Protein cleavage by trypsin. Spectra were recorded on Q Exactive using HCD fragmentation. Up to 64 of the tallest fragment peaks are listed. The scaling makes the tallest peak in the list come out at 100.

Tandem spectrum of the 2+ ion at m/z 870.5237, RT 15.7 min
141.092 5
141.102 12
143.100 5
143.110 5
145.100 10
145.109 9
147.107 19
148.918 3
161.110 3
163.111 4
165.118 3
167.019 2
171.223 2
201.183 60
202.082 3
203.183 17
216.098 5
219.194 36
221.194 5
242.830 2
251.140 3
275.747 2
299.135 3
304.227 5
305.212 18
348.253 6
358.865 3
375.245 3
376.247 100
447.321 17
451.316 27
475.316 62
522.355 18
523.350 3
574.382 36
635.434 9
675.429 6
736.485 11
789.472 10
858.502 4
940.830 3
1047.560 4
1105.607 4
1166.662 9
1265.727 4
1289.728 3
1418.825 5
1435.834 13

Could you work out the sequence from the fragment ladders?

With m/z 870.5237 and charge 2+, the precursor has a neutral mass of 1739.033 Da.

y ladder, read from the C-terminal end, beginning with water plus a proton (19.018):
y1 451.316: +432.298 = K(+304.21)
y2 522.355: +71.039 = A
y3 635.434: +113.079 = L/I
y4 736.485: +101.051 = T
y(n) 1166.662: +430.177 = a gap of unknown composition
y(n) 1265.727: +99.065 = V
Going from the last y ion to the whole peptide (MH+): 474.31 = a gap that may be A + V, or G + L/I, after taking off the terminal +304.21 (this step gives no order)

Reading the b ions from the N-terminus, with a proton (1.007) as the start:
b1 376.247: +375.240 = A with the terminal +304.21
b2 475.316: +99.069 = V
b3 574.382: +99.066 = V
b4 675.429: +101.047 = T
b5 789.472: +114.043 = N
b(n) 1105.607: +316.135 = a gap that may be C(+57.02) + R (this step gives no order)
b(n) 1289.728: +184.121 = a gap that may be A + L/I (this step gives no order)
Difference between MH+ less water and the last b ion: 432.30 = K(+304.21)

Between the cleavages of b 789.472 and y 736.485, by the precursor mass: 215.09 = a gap that may be N + T, or Q + S (this step gives no order)

The steps fix (itraq8)-AVVTN[215.09 Da]TLAK(itraq8), where a mass stands for residues that they leave open. I and L are not distinguished.

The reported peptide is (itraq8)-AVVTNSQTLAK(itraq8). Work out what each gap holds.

- SQ: calculated 215.091, observed 215.09
Total: 1739.040 Da calculated, 1739.033 Da from the precursor.

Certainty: 99%
Interpreted peaks: 202.08: internal NS | 216.10: internal TN | 305.21: tag ion | 348.25: a1 | 376.25: b1 | 447.32: a2 | 451.32: y1 | 475.32: b2 | 522.36: y2 | 574.38: b3 | 635.43: y3 | 675.43: b4 | 736.49: y4 | 789.47: b5 | 1105.61: b8 | 1166.66: y8 | 1265.73: y9 | 1289.73: b10